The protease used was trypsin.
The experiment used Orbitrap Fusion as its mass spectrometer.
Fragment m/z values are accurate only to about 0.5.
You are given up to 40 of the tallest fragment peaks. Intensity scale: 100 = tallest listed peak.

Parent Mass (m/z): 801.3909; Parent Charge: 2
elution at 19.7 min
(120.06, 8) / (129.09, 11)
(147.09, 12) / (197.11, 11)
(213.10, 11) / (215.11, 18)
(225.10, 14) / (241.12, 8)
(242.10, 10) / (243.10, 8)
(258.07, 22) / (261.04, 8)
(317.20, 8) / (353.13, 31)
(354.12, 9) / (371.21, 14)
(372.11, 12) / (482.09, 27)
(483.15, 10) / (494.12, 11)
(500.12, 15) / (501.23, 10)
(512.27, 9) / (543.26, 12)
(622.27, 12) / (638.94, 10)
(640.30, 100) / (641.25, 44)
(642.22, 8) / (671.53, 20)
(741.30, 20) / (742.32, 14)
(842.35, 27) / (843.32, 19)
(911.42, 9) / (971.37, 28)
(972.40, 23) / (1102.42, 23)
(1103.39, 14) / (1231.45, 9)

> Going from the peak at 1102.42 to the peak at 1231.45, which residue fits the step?
Spacing 129.03 -> glutamate (E), residue mass 129.04.

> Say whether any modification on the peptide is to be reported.
No, there is none to report.

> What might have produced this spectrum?
ELQEMETTPPEGIK [99%]

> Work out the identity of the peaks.
640.30 -> y6, 641.25 -> y6 iso1, 353.13 -> b3-H2O, 971.37 -> y9, 482.09 -> b4-H2O, 842.35 -> y8, 1102.42 -> y10, 741.30 -> y7, 215.11 -> a2, 500.12 -> b4, 1103.39 -> y10 iso1, 371.21 -> b3 or y7 2+, 225.10 -> b2-H2O, 622.27 -> y6-H2O, 543.26 -> y5, 147.09 -> y1, 129.09 -> y1-H2O, 242.10 -> y2-H2O, 1231.45 -> y11, 317.20 -> y3

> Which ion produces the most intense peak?
The peak at m/z 640.30 is assigned to y6, which represents the last 6 residues (PPEGIK), charge 1+.

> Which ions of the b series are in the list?
b4.